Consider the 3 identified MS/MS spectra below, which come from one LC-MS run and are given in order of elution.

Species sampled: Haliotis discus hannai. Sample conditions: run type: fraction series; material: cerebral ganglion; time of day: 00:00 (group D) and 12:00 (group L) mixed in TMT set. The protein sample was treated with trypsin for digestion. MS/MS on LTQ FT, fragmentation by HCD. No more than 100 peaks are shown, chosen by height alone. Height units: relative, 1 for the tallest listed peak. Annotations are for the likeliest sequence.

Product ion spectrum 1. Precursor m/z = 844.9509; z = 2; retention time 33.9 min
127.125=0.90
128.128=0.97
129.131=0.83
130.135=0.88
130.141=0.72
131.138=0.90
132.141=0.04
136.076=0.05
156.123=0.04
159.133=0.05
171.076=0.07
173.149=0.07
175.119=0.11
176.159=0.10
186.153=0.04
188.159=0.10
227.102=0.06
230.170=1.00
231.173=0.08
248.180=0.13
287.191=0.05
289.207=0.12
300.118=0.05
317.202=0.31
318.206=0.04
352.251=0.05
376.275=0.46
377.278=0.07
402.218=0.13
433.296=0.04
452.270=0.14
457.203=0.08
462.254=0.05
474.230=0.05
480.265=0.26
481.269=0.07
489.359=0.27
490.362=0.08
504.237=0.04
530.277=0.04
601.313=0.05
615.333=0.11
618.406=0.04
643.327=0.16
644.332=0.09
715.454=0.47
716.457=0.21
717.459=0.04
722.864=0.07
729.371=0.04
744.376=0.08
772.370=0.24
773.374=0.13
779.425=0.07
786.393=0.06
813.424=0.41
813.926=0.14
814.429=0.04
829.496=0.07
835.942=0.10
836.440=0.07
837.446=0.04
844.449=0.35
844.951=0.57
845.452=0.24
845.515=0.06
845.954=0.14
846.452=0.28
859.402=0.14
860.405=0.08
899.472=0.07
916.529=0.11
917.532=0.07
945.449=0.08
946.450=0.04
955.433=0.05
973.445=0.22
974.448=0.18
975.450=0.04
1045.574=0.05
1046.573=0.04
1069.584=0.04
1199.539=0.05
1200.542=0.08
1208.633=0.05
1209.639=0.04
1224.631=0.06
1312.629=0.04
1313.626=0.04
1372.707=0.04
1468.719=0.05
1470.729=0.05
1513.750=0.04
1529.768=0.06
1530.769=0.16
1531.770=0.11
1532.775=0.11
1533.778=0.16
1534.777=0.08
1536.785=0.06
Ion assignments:
m/z 376.275: y1 +K(+229.16)
m/z 489.359: y2 +L
m/z 618.406: y3 +E
m/z 715.454: y4 +P
m/z 829.496: y5 +N
m/z 916.529: y6 +S
m/z 1045.574: y7 +E
m/z 1208.633: y8 +Y
m/z 317.202: b1 +(+229.16)-S
m/z 480.265: b2 +Y
m/z 643.327: b3 +Y
m/z 772.370: b4 +E
m/z 859.402: b5 +S
m/z 973.445: b6 +N
m/z 1199.539: b8 +PE
m/z 1312.629: b9 +L
m/z 462.254: b2-H2O
m/z 955.433: b6-H2O
m/z 289.207: a1
m/z 452.270: a2
m/z 615.333: a3
m/z 744.376: a4
m/z 945.449: a6
m/z 835.942: p-NH3++
m/z 844.449: p++
m/z 227.102: int PE
m/z 136.076: imm. Y
m/z 230.170: tag ion
m/z 127.125: reporter
m/z 128.128: reporter
m/z 129.131: reporter
m/z 130.135: reporter
m/z 130.141: reporter
m/z 131.138: reporter
m/z 132.141: reporter iso1
m/z 231.173: tag ion iso1
m/z 318.206: b1 iso1
m/z 377.278: y1 iso1
m/z 481.269: b2 iso1
m/z 490.362: y2 iso1
m/z 644.332: b3 iso1
m/z 716.457: y4 iso1
m/z 717.459: y4 iso2
m/z 773.374: b4 iso1
m/z 836.440: p-NH3++ iso1
m/z 844.951: p++ iso1
m/z 845.452: p++ iso2
m/z 845.954: p++ iso3
m/z 860.405: b5 iso1
m/z 917.532: y6 iso1
m/z 946.450: a6 iso1
m/z 974.448: b6 iso1
m/z 975.450: b6 iso2
m/z 1046.573: y7 iso1
m/z 1200.542: b8 iso1
m/z 1209.639: y8 iso1
m/z 1313.626: b9 iso1
Best candidate: (+229.16)-SYYESNPELK(+229.16) isolated at M+1
How sure: 0.99
Calculated mass: 1686.8870 Da | Explained intensity: 78% | Precursor neutral mass: 1687.887 Da (M+1 peak)

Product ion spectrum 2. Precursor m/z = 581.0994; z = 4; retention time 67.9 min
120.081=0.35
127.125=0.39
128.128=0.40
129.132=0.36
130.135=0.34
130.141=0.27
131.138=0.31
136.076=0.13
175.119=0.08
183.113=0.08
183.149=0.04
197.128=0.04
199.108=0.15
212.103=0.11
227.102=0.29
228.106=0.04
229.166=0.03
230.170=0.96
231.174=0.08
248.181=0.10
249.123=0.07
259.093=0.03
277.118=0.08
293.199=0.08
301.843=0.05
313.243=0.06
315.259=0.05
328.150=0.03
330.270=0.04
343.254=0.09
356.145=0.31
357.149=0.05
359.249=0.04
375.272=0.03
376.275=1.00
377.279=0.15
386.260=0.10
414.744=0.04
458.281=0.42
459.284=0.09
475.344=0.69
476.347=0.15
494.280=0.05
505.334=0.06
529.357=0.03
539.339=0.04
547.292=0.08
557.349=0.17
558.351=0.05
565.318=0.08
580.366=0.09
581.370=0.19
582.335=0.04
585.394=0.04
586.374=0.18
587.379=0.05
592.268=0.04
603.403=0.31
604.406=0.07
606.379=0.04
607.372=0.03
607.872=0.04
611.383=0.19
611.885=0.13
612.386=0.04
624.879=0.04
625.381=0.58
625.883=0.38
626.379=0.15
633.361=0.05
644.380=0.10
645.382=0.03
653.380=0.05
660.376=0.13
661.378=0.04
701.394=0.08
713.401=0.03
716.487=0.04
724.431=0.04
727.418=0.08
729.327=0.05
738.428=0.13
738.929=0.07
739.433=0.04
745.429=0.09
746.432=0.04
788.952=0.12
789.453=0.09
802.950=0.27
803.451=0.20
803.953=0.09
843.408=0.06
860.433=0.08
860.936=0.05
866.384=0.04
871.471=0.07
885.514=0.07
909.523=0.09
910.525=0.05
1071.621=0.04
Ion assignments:
m/z 376.275: y1 +K(+229.16)
m/z 475.344: y2 +V
m/z 603.403: y3 +Q
m/z 716.487: y4 +I
m/z 1071.621: y7 +PEE
m/z 343.254: b1 +(+229.16)-L
m/z 458.281: b2 +D
m/z 557.349: b3 +V
m/z 644.380: b4 +S
m/z 745.429: b5 +T
m/z 625.381: b7++ +FK(+229.16)
m/z 738.428: b9++ +PE
m/z 802.950: b10++ +E
m/z 359.249: y1-NH3
m/z 585.394: y3-H2O
m/z 586.374: y3-NH3
m/z 539.339: b3-H2O
m/z 727.418: b5-H2O
m/z 315.259: a1
m/z 529.357: a3
m/z 199.108: int PE-CO
m/z 227.102: int PE
m/z 249.123: int TF
m/z 259.093: int EE
m/z 356.145: int PEE
m/z 505.334: int FK(+229.16)
m/z 606.379: int TFK(+229.16)
m/z 713.401: int K(+229.16)PEE
m/z 120.081: imm. F
m/z 230.170: tag ion
m/z 127.125: reporter
m/z 128.128: reporter
m/z 129.132: reporter
m/z 130.135: reporter
m/z 130.141: reporter
m/z 131.138: reporter
m/z 228.106: int PE iso1
m/z 231.174: tag ion iso1
m/z 357.149: int PEE iso1
m/z 377.279: y1 iso1
m/z 459.284: b2 iso1
m/z 476.347: y2 iso1
m/z 558.351: b3 iso1
m/z 587.379: y3-NH3 iso1
m/z 604.406: y3 iso1
m/z 625.883: b7++ iso1
m/z 626.379: b7++ iso2
m/z 645.382: b4 iso1
m/z 738.929: b9++ iso1
m/z 739.433: b9++ iso2
m/z 746.432: b5 iso1
m/z 803.451: b10++ iso1
m/z 803.953: b10++ iso2
Best candidate: (+229.16)-LDVSTFK(+229.16)PEEIQVK(+229.16) isolated at M+1
How sure: 0.99
Calculated mass: 2319.3658 Da | Explained intensity: 76% | Precursor neutral mass: 2320.368 Da (M+1 peak)

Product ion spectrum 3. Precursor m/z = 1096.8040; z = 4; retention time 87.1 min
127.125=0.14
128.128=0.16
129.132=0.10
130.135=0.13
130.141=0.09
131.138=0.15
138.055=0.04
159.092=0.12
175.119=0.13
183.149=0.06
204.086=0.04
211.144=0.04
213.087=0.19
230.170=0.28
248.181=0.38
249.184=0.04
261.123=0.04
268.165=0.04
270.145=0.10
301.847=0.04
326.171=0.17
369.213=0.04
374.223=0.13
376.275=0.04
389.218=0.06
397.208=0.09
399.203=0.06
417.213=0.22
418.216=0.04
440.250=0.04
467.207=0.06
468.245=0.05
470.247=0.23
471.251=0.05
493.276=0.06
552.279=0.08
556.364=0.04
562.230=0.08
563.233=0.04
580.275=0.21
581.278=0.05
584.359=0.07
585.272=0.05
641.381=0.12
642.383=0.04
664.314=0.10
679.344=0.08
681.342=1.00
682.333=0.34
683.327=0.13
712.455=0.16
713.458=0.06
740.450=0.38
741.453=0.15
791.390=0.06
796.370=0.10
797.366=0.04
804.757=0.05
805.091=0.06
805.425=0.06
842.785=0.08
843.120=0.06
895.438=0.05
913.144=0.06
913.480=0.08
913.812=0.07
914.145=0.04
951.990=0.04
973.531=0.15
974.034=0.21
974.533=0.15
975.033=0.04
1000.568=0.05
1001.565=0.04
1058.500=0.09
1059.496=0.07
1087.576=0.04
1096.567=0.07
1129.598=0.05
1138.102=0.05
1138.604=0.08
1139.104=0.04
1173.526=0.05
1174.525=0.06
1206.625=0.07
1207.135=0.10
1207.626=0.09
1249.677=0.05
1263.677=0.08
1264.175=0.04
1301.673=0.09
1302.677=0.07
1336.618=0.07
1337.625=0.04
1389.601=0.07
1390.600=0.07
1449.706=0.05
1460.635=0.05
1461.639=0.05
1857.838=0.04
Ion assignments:
m/z 175.119: y1 +R
m/z 470.247: y4 +GHT
m/z 681.342: y6 +PN
m/z 796.370: y7 +D
m/z 895.438: y8 +V
m/z 1058.500: y9 +Y
m/z 1173.526: y10 +D
m/z 1389.601: y12 +SE
m/z 1460.635: y13 +A
m/z 374.223: b2 +(+229.16)-GS
m/z 584.359: b4 +PI
m/z 641.381: b5 +G
m/z 740.450: b6 +V
m/z 1000.568: b8 +PY
m/z 1301.673: b10 +WD
m/z 973.531: b13++ +WTK(+229.16)
m/z 1087.576: b15++ +PM
m/z 1138.102: b16++ +T
m/z 1206.625: b17++ +H
m/z 804.757: b17+++
m/z 913.144: b20+++ +LPD
m/z 664.314: y6-NH3
m/z 1129.598: b16-NH3++
m/z 556.364: a4
m/z 712.455: a6
m/z 183.149: int PI-CO
m/z 211.144: int PI
m/z 213.087: int PD
m/z 261.123: int PY
m/z 268.165: int PIG
m/z 326.171: int LPD
m/z 397.208: int PDLA
m/z 417.213: int GVPY
m/z 467.207: int PMTH
m/z 468.245: int PDLAA
m/z 562.230: int PYWD
m/z 159.092: imm. W
m/z 230.170: tag ion
m/z 127.125: reporter
m/z 128.128: reporter
m/z 129.132: reporter
m/z 130.135: reporter
m/z 130.141: reporter
m/z 131.138: reporter
m/z 418.216: int GVPY iso1
m/z 471.251: y4 iso1
m/z 563.233: int PYWD iso1
m/z 642.383: b5 iso1
m/z 713.458: a6 iso1
m/z 741.453: b6 iso1
m/z 805.091: b17+++ iso1
m/z 805.425: b17+++ iso2
m/z 913.480: b20+++ iso1
m/z 913.812: b20+++ iso2
m/z 914.145: b20+++ iso3
m/z 974.034: b13++ iso1
m/z 974.533: b13++ iso2
m/z 975.033: b13++ iso3
m/z 1001.565: b8 iso1
m/z 1059.496: y9 iso1
m/z 1138.604: b16++ iso1
m/z 1139.104: b16++ iso2
m/z 1174.525: y10 iso1
m/z 1207.135: b17++ iso1
m/z 1207.626: b17++ iso2
m/z 1302.677: b10 iso1
m/z 1390.600: y12 iso1
m/z 1461.639: y13 iso1
Best candidate: (+229.16)-GSPIGVPYWDWTK(+229.16)PMTHLPDLAASEDYVDPNGHTR isolated at M+3
How sure: 0.99
Calculated mass: 4380.1679 Da | Explained intensity: 74% | Precursor neutral mass: 4383.187 Da (M+3 peak)